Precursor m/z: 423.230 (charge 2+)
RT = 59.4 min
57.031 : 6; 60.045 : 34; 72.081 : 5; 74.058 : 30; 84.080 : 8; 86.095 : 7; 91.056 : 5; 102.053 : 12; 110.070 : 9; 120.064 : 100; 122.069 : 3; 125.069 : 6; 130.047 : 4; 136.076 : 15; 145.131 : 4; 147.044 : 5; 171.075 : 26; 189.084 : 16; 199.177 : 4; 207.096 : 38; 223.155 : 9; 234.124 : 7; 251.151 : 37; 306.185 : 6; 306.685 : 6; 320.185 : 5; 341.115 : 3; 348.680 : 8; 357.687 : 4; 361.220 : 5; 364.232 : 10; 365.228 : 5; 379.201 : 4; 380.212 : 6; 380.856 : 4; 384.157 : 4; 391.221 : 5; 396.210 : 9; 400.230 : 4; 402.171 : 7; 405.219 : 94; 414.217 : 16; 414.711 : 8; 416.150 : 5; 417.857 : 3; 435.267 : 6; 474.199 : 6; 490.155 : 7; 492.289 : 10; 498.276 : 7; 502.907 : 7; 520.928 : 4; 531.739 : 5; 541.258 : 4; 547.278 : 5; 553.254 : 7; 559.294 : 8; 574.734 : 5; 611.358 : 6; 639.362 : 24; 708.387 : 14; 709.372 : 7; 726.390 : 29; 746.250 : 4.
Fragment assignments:
* 60.045 = immonium S
* 74.058 = immonium T
* 86.095 = immonium L/I
* 102.053 = y1-H2O
* 110.070 = immonium H
* 120.064 = y1
* 189.084 = y2-H2O
* 207.096 = y2
* 223.155 = a2
* 251.151 = b2
* 320.185 = b6²⁺
* 357.687 = y7-H2O²⁺
* 364.232 = b3
* 414.217 = precursor-H2O²⁺
* 414.711 = precursor-NH3²⁺
* 435.267 = b4
* 492.289 = b5
* 611.358 = a6
* 639.362 = b6
* 708.387 = b7-H2O
* 726.390 = b7
Top candidate: LHIAGFST, confident, 99%
Elemental formula: C39H60N10O11
Monoisotopic mass: 844.4443 Da
Bond coverage: 6 of 7
Measured neutral mass: 844.445 Da

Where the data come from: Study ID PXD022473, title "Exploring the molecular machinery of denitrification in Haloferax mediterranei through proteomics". The sample originates from Haloferax mediterranei ATCC 33500. Conditions of this sample: strain: R-4 (ATCC 33500); material: membrane fraction (detergent micelles); genotype: wild type; treatment: anaerobic with 50 mM nitrate (denitrifying); time: 6 days anaerobic incubation; medium: 20% salt water with 0.5% yeast extract; extract: Triton X-100 solubilised membrane proteins; method: reversed-phase peptide LC, positive ESI QTOF, Auto MS/MS. Cleaved with trypsin. Acquired with CID fragmentation.